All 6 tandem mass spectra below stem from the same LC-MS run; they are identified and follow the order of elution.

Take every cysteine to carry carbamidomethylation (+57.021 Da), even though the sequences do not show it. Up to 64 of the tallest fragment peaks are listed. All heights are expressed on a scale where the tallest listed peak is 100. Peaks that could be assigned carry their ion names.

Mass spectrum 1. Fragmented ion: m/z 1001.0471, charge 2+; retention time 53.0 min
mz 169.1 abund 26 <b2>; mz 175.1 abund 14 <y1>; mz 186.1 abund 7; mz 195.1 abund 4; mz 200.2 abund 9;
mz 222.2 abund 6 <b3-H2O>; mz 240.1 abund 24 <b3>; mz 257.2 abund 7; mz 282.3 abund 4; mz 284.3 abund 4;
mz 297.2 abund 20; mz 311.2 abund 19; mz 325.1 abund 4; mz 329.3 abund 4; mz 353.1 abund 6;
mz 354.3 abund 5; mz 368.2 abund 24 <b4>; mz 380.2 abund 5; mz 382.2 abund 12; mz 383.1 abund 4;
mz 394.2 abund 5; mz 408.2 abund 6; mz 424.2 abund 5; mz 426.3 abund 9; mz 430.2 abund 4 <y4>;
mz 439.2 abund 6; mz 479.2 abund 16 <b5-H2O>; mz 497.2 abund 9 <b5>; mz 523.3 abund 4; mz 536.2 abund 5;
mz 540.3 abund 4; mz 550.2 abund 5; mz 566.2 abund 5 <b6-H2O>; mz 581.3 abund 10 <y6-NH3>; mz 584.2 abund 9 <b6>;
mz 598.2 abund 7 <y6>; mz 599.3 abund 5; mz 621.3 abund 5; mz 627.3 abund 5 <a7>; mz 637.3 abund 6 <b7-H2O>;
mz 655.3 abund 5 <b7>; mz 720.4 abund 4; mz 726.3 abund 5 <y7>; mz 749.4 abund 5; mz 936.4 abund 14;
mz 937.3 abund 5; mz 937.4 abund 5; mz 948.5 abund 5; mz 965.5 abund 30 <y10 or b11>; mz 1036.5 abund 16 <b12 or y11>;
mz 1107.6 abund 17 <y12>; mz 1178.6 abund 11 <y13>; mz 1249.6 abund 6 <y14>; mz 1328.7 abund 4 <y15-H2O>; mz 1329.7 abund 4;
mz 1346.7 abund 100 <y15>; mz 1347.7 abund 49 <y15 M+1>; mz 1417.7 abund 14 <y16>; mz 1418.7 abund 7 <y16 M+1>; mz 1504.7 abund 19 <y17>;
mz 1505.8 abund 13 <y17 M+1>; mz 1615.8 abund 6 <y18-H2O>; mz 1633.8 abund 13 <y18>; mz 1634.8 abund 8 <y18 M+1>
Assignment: APAKESAPAAAAPAAQPALAAR
Match probability: 0.99
Not ruled out: -
Precursor mass error: -0.3 ppm; Explained intensity: 70%; From protein: Dihydrolipoyllysine-residue succinyltransferase component of 2-oxoglutarate dehydrogenase complex (sucB, P0AFG7); Position in protein: 153-174; Protein's organism: Escherichia coli; Residues the ladder does not order: A1-P2, A11-A15, P17-A18, L19-A21

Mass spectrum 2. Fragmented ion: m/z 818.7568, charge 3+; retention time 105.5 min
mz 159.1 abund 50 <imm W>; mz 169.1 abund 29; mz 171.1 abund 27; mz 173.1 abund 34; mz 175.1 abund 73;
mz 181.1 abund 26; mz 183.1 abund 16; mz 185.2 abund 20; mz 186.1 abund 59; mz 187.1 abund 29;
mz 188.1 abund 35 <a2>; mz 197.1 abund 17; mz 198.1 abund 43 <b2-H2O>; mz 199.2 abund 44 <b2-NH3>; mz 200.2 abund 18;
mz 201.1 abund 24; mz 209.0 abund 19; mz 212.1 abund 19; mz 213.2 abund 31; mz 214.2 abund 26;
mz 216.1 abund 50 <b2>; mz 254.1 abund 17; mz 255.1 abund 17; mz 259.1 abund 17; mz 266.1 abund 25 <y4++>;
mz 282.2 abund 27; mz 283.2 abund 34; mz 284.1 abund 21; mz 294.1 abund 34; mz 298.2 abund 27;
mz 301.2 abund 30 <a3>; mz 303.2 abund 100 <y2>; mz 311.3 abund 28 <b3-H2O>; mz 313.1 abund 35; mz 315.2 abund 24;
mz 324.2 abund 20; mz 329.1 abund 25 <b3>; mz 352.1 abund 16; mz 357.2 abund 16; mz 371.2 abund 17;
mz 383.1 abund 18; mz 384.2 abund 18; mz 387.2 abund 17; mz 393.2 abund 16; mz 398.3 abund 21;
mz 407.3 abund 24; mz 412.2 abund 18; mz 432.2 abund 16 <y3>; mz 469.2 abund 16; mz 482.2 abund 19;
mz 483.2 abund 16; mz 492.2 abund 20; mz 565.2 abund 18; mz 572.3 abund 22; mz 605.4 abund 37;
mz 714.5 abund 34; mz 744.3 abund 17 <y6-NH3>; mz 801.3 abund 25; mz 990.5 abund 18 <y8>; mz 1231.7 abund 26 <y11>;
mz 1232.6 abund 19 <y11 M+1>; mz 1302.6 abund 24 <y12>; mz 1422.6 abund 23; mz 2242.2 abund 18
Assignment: NTLWQVGTDHAGIATQMVVERK
Match probability: 0.90
Not ruled out: -
Precursor mass error: +0.0 ppm; Explained intensity: 32%; From protein: Valine--tRNA ligase (valS, Q8XCB3); Position in protein: 72-93; Protein's organism: Escherichia coli; Residues the ladder does not order: N1-T2, W4-H10, G12-A14, T15-V18, R21-K22

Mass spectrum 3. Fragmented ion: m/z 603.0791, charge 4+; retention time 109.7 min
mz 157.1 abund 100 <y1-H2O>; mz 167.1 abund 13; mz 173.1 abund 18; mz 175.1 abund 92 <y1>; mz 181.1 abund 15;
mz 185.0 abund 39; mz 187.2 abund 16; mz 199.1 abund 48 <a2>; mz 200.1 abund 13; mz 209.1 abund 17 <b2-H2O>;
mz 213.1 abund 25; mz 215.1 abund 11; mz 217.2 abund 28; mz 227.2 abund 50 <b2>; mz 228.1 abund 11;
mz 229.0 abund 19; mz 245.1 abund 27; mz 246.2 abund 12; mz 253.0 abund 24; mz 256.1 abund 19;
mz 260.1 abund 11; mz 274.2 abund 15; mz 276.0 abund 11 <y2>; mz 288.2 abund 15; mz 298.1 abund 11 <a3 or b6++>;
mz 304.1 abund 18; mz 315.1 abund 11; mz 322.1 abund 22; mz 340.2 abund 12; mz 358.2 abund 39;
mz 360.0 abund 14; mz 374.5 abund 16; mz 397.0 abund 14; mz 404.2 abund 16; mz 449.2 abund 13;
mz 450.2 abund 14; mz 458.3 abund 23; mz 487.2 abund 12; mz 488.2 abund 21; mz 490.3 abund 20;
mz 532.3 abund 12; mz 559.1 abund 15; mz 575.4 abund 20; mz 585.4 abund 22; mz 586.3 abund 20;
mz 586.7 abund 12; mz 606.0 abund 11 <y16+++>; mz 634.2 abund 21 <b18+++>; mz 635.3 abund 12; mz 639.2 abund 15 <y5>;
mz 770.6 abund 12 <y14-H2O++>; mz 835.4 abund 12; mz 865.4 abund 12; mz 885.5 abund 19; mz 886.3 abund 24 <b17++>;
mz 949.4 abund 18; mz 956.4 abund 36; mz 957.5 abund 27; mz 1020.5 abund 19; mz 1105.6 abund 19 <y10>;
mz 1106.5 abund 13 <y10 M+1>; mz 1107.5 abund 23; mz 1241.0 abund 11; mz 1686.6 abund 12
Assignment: LLVVIGPCSIHDPVAAKEYATR
Match probability: 0.90
Not ruled out: -
Precursor mass error: -0.5 ppm; Explained intensity: 33%; From protein: Phospho-2-dehydro-3-deoxyheptonate aldolase, Phe-sensitive (aroG, P0AB92); Position in protein: 54-75; Protein's organism: Escherichia coli; Residues the ladder does not order: V3-G6, P7-D12, P13-K17, Y19-A20

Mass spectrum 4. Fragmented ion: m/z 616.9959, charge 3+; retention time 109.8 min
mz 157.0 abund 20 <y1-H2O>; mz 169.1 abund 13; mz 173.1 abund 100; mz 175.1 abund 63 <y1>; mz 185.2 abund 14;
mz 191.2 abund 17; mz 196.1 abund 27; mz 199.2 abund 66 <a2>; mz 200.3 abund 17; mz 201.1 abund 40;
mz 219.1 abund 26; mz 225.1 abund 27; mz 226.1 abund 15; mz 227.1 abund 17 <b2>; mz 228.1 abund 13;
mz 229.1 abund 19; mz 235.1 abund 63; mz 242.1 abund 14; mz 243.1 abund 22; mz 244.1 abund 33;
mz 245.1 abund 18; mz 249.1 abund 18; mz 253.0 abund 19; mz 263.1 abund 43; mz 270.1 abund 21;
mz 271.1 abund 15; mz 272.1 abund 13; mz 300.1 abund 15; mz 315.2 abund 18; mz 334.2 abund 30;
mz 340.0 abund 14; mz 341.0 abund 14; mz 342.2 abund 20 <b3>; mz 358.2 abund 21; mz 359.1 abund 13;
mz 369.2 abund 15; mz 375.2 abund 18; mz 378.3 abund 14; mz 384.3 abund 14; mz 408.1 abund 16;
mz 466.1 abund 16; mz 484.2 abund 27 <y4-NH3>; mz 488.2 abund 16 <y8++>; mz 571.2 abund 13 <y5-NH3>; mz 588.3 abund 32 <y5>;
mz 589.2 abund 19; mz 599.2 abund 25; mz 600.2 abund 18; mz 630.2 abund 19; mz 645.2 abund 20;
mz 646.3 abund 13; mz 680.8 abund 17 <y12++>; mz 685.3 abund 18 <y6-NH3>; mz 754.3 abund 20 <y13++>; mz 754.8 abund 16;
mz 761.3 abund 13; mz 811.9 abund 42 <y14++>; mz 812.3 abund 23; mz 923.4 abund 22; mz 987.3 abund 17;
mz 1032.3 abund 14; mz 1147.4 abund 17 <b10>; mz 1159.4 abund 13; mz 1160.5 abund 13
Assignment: IIDFALSNCINSGIRR
Match probability: 0.99
Not ruled out: -
Precursor mass error: -0.9 ppm; Explained intensity: 27%; From protein: Glucose-1-phosphate adenylyltransferase (glgC, P0A6V3); Position in protein: 53-68; Protein's organism: Escherichia coli; Residues the ladder does not order: A5-N8, C9-I10, S12-R15

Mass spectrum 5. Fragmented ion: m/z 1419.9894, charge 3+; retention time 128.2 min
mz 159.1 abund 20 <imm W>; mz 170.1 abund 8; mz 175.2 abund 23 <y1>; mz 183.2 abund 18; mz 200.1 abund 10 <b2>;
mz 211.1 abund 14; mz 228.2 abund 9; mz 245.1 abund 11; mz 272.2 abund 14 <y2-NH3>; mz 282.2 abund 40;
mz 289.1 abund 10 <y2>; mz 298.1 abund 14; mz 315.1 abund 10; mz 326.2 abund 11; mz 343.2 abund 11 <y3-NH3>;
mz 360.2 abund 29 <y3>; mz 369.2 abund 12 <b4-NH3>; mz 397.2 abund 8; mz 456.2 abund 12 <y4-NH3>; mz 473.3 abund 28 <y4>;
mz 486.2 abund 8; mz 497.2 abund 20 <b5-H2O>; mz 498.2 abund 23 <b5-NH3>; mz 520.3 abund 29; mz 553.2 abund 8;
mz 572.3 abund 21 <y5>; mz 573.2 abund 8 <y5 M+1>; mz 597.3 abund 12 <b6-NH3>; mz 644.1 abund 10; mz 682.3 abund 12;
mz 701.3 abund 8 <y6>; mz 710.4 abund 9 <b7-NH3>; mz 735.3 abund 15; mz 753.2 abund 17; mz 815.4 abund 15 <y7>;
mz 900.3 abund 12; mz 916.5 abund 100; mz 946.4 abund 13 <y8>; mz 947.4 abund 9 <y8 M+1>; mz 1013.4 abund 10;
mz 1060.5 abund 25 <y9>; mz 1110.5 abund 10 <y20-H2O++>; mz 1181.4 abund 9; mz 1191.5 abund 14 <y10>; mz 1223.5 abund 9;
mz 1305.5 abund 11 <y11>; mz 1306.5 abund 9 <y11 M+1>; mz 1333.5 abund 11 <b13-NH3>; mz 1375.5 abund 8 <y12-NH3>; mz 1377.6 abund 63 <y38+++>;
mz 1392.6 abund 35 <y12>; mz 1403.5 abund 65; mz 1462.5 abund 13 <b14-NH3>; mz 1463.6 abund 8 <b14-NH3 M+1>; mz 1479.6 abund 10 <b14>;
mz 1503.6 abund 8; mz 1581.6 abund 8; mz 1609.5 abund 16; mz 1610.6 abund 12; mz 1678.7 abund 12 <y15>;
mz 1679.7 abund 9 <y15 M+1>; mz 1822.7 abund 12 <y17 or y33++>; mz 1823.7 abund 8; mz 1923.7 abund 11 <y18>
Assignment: QAADEVLAGQHDDEFPLAIWQTGSGTQSNMNMNEVLANR
Match probability: 0.90
Not ruled out: -
Precursor mass error: -0.6 ppm; Explained intensity: 53%; From protein: Fumarate hydratase class II (fumC, Q8X769); Position in protein: 75-113; Protein's organism: Escherichia coli; Residues the ladder does not order: A3-E14, F15-Q21, T22-S24, G25-Q27

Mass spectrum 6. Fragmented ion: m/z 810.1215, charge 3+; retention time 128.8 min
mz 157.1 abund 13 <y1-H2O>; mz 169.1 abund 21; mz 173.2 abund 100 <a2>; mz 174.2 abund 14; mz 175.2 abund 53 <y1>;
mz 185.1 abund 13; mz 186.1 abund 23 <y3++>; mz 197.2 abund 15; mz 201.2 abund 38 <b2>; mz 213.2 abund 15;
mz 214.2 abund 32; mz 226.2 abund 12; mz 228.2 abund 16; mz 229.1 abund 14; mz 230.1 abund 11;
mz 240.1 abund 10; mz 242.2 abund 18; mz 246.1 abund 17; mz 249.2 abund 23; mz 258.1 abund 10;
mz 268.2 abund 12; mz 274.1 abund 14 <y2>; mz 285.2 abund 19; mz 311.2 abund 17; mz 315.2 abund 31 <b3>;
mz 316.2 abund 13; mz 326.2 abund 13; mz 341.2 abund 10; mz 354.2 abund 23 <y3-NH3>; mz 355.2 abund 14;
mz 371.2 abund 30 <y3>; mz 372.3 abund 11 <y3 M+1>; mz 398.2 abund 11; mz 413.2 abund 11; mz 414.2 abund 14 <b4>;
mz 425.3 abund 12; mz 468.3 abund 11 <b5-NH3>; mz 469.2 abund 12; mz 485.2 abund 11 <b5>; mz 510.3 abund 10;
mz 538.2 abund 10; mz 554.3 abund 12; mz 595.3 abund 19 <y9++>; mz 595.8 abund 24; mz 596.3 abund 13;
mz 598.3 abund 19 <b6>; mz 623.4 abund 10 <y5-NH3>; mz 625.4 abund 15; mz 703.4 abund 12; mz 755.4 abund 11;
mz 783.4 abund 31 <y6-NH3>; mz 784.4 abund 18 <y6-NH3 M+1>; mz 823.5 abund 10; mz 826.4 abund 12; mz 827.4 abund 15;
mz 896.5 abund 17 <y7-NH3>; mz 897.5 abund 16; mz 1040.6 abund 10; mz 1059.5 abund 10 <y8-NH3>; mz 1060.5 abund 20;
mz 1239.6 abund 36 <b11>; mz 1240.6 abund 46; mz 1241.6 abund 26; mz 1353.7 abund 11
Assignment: SLNVALRQELDLYICLRPVR
Match probability: 0.90
Not ruled out: -
Precursor mass error: +0.3 ppm; Explained intensity: 45%; From protein: Isocitrate dehydrogenase [NADP] (icd, P08200); Position in protein: 113-132; Protein's organism: Escherichia coli; Residues the ladder does not order: S1-L2, R7-D11, L12-R17

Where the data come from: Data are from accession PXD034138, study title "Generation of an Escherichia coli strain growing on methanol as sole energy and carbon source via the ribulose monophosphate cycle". Sample source (organism): Escherichia coli. The study compares the proteome of an ancestral methanol-dependent Escherichia coli strain (BW25113 ΔfrmA ΔtpiA expressing mdh, hps and phi) grown on methanol plus pyruvate with that of an evolved synthetic methylotroph grown on methanol alone. Five biological replicate cultures per strain were harvested at mid-exponential phase and analysed by label-free proteomics. Recorded for this sample: material: cells. The protease used was trypsin. Analysis was carried out on Orbitrap Fusion Lumos. Fragment tolerance: 0.5 m/z.